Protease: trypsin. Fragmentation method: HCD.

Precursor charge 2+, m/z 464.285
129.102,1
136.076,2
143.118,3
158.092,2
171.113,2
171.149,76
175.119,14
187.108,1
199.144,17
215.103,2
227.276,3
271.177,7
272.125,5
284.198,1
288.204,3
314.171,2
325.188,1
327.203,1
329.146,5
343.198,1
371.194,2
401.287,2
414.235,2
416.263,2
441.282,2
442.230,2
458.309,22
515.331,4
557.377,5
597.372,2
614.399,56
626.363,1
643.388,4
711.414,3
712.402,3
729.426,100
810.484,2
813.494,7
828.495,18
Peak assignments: 175.119 -> y1 +R; 288.204 -> y2 +L; 401.287 -> y3 +I; 458.309 -> y4 +G; 557.377 -> y5 +V; 614.399 -> y6 +G; 729.426 -> y7 +D; 828.495 -> y8 +V; 199.144 -> b2 +VV; 314.171 -> b3 +D; 371.194 -> b4 +G; 158.092 -> y1-NH3; 271.177 -> y2-NH3; 441.282 -> y4-NH3; 597.372 -> y6-NH3; 711.414 -> y7-H2O; 712.402 -> y7-NH3; 810.484 -> y8-H2O; 171.149 -> a2; 343.198 -> a4; 187.108 -> VD-CO internal; 215.103 -> VD internal; 272.125 -> VDG internal; 327.203 -> GVGI internal; 329.146 -> DGVG internal
Candidates, best first:
1. VVDGVGILR | 0.99
Mods: none; Theoretical neutral mass: 926.5549 Da; Explained intensity: 91%; Cleavages seen: 8 of 8; Measured neutral mass: 926.555 Da; Residues the ladder does not order: none
Probable second peptide in the scan: IGIQVLQR (2+), giving 171.113 -> b2; 284.198 -> b3; 416.263 -> y3; 515.331 -> y4; 643.388 -> y5; 813.494 -> y7